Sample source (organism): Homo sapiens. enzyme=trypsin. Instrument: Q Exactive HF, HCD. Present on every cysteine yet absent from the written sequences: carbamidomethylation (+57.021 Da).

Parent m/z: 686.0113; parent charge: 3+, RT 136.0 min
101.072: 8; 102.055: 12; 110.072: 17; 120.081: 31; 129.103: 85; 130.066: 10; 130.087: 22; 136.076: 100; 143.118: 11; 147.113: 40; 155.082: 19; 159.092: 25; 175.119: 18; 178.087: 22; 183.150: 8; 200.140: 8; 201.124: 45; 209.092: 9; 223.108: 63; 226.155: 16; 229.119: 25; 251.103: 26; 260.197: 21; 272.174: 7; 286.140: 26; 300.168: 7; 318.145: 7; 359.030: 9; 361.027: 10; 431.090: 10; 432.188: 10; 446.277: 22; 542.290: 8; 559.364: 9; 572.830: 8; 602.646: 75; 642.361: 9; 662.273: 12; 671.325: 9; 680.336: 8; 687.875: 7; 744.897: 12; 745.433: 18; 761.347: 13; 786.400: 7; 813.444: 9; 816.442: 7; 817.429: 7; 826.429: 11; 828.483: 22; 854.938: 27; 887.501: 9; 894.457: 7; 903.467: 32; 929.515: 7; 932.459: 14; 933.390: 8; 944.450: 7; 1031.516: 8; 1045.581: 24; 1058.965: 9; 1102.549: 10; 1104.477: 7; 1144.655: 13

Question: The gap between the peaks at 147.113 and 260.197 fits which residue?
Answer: The peaks are 113.084 apart, matching leucine or isoleucine (L/I) with residue mass 113.084.

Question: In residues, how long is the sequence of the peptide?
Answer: 17 amino acid residues.

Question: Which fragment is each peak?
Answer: 147.113 is y1 +K; 260.197 is y2 +L; 446.277 is y3 +W; 559.364 is y4 +I; 1045.581 is y8; 1144.655 is y9 +V; 572.830 is y9 2+; 687.875 is y11 2+ +TE; 744.897 is y12 2+ +N; 826.429 is y13 2+ +Y; 854.938 is y14 2+ +G; 903.467 is y15 2+ +P; 602.646 is y15 3+; 251.103 is b2 +YS; 129.103 is y1-H2O; 130.087 is y1-NH3; 817.429 is y13-H2O 2+; 894.457 is y15-H2O 2+; 223.108 is a2; 680.336 is precursor-NH3 3+; 155.082 is int(PG); 318.145 is int(PGY); 432.188 is int(PGYN); 102.055 is imm. E; 136.076 is imm. Y; 159.092 is imm. W

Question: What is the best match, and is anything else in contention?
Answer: YSPGYNTEVGDKWIWLK
Match probability: 0.99
Could also be: none close
Another precursor seems to contribute: DLGIPKPFGPQVEEECCLEMHVR (4+, m/z 685.83): 175.119 is y1; 229.119 is b2; 286.140 is b3; 542.290 is y4; 944.450 is y7; 1104.477 is y8